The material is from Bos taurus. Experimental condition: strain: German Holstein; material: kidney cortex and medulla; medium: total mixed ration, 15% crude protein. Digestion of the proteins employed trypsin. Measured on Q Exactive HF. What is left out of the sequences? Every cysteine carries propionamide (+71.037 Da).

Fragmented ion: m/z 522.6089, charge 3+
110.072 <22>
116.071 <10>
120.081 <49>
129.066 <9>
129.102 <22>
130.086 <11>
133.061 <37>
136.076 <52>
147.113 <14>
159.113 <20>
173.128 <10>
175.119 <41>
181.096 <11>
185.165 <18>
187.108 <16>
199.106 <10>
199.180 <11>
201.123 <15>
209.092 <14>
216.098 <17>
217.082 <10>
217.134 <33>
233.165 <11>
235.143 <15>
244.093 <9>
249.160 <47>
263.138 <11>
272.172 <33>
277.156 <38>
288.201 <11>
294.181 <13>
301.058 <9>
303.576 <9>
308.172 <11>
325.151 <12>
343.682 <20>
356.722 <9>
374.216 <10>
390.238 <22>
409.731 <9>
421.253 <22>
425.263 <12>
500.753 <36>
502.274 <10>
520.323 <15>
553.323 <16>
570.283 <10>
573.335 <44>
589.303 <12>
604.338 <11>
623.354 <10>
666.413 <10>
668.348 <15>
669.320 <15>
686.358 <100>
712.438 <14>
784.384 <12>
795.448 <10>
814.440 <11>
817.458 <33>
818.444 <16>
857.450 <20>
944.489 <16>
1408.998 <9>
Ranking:
1. YLLFSQQPSQAQR 99%
PTMs: none
Matched intensity: 34%
Cleavages seen: 7 of 12
Organism: Bos taurus
Neutral mass: 1564.805 Da
Labelled peaks:
| m/z | ion |
|---|---|
| 120.081 | immonium F |
| 136.076 | immonium Y |
| 175.119 | y1 |
| 249.160 | a2 |
| 277.156 | b2 |
| 343.682 | y6 2+ |
| 374.216 | y3 |
| 390.238 | b3 |
| 502.274 | y4 |
| 589.303 | y5 |
| 668.348 | y6-H2O |
| 686.358 | y6 |